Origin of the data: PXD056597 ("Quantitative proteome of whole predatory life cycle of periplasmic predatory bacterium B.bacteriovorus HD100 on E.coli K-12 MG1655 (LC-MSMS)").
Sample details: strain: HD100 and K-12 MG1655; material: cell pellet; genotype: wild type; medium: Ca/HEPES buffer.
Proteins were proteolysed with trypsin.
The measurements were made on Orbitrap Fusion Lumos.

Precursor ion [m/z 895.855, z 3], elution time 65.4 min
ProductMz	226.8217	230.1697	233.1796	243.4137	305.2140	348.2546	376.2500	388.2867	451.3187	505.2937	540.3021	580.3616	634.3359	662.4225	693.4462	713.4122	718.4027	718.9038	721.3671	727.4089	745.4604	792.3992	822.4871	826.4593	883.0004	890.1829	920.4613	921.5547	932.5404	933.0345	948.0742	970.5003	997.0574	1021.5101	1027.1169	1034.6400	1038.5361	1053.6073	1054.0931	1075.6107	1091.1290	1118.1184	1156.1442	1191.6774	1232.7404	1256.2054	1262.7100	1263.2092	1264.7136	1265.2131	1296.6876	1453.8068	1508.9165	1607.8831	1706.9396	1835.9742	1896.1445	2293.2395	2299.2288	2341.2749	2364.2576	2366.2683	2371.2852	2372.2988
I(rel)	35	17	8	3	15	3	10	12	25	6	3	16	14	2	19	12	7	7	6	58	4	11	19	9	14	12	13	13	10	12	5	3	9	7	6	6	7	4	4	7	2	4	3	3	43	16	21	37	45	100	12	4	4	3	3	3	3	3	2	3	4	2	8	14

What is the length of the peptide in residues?
A total of 16 residues.

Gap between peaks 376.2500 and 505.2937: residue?
Gap: 129.0437 | Match: glutamate (E) | Residue mass: 129.0426

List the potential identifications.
{"(tmtpro)-AEESAQTK(tmtpro)PTLVELEK(tmtpro)": 0.99}

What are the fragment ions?
- b8(2+), 727.4089
- y8, 1232.7404
- y1, 451.3187
- y3, 693.4462
- y4, 822.4871
- y2, 580.3616
- tag ion, 305.2140
- b3, 634.3359
- b11(2+), 883.0004
- y5, 921.5547
- b6, 920.4613
- b12(2+) isotope, 933.0345
- precursor-NH3(3+), 890.1829
- b5, 792.3992
- b1, 376.2500
- b12(2+), 932.5404
- b10(2+), 826.4593
- b13(2+), 997.0574
- b7, 1021.5101
- b8-H2O(2+) isotope, 718.9038
- b8-H2O(2+), 718.4027
- y6, 1034.6400
- b2, 505.2937
- b4, 721.3671
- b15(2+), 1118.1184
- b8, 1453.8068
- b14(2+), 1053.6073
- a1, 348.2546
- internal-PTLVE, 540.3021
- y14(2+), 1091.1290

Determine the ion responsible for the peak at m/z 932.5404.
The m/z 932.5404 peak is b12(2+), meaning the first 12 residues (AEESAQTKPTLV), charge 2+.

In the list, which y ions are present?
y1, y2, y3, y4, y5, y6, y8 and y14.

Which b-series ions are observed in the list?
b1, b2, b3, b4, b5, b6, b7, b8, b10, b11, b12, b13, b14 and b15.

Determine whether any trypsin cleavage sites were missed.
No, none.